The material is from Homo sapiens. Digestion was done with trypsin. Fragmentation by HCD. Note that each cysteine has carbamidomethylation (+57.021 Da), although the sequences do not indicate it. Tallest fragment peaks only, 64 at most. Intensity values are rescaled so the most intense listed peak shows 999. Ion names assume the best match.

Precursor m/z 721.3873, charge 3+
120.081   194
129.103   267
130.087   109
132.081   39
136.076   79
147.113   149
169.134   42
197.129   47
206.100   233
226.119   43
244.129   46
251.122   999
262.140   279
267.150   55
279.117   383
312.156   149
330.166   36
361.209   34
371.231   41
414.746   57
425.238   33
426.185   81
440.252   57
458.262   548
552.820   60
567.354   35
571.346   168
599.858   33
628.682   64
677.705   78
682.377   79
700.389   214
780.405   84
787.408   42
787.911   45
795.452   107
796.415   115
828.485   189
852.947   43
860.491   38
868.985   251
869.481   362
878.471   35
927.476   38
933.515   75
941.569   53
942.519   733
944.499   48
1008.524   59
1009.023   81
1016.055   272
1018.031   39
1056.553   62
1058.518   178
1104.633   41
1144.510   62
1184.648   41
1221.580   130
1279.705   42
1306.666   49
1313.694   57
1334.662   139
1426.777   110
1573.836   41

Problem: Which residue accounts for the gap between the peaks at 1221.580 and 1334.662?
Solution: The residue mass of leucine or isoleucine (L/I) is 113.084, which matches the gap of 113.082.

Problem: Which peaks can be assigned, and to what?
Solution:
ion	m/z
y1 +K	147.11
y2 +D	262.14
y3 +V	361.21
y4 +P	458.26
y5 +L	571.35
y6 +E	700.39
y7 +K	828.49
y7++	414.75
y8 +L	941.57
y9 +Y	1104.63
y9++	552.82
y13++	795.45
y14++ +F	868.99
y15++ +F	942.52
y15+++	628.68
y16++ +F	1016.06
y16+++	677.71
b2 +MF	279.12
b3 +F	426.19
b8	1058.52
b9 +Y	1221.58
b10 +L	1334.66
b13++ +KEL	852.95
b16++ +PVD	1008.52
y1-H2O	129.10
y1-NH3	130.09
y2-H2O	244.13
y4-H2O	440.25
y6-H2O	682.38
y15-H2O++	933.52
a2	251.12
a10	1306.67
int PV-CO	169.13
int PV	197.13
int PVD	312.16
int LKE	371.23
int LPVD	425.24
imm F	120.08
imm Y	136.08
y14++ iso1	869.48
b16++ iso1	1009.02

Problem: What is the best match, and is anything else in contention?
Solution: MFFFSRLEYLKELPVDK
Chance of being right: 0.99